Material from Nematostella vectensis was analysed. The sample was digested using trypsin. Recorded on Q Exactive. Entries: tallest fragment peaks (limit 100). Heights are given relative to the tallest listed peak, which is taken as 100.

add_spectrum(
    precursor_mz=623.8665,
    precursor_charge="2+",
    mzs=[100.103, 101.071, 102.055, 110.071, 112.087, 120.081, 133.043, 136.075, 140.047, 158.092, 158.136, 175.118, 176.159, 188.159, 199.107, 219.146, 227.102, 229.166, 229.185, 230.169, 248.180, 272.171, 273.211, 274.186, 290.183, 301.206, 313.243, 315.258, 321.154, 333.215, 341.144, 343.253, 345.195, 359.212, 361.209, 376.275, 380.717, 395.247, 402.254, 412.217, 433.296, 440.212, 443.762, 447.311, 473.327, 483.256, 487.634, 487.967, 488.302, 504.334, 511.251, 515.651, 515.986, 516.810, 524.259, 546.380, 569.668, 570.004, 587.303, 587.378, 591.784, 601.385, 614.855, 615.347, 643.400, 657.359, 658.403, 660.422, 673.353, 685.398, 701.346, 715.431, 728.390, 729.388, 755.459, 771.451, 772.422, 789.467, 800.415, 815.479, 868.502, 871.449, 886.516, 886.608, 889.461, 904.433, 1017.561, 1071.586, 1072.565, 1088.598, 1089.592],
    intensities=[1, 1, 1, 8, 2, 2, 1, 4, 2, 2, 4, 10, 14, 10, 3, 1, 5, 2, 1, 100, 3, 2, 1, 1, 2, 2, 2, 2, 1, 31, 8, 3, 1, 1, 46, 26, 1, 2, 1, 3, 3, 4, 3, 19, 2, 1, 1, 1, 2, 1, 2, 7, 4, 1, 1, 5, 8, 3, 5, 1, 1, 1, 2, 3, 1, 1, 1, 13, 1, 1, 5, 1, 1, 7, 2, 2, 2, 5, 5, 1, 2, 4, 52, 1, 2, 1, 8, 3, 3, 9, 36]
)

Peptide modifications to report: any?
Reportable modification: yes; a TMT 6/10/11-plex tag on the N-terminus and a TMT 6/10/11-plex tag on K7.

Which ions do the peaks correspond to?
y1: 376.275
y2: 447.311
y3: 546.380
y4: 660.422
y5: 789.467
y6: 886.516
y6++: 443.762
b1: 361.209
b3: 587.303
b4: 701.346
b5: 800.415
b6: 871.449
y4-NH3: 643.400
y5-H2O: 771.451
y6-H2O: 868.502
a1: 333.215
a4: 673.353
a5: 772.422
precursor-H2O++: 614.855
precursor-NH3++: 615.347
internal PE-CO: 199.107
internal PE: 227.102
internal PEN: 341.144
internal PENV: 440.212
internal PENVA: 511.251
immonium E: 102.055
intact tag: 230.169

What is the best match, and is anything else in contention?
[TMT6plex]-MPENVAK[TMT6plex] (very strong)

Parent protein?
Poly(A) polymerase (NEMVEDRAFT_v1g178614, A7RJ31), residues 81 to 87 (shared; other genes: 1).

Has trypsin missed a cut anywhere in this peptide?
Count: 0.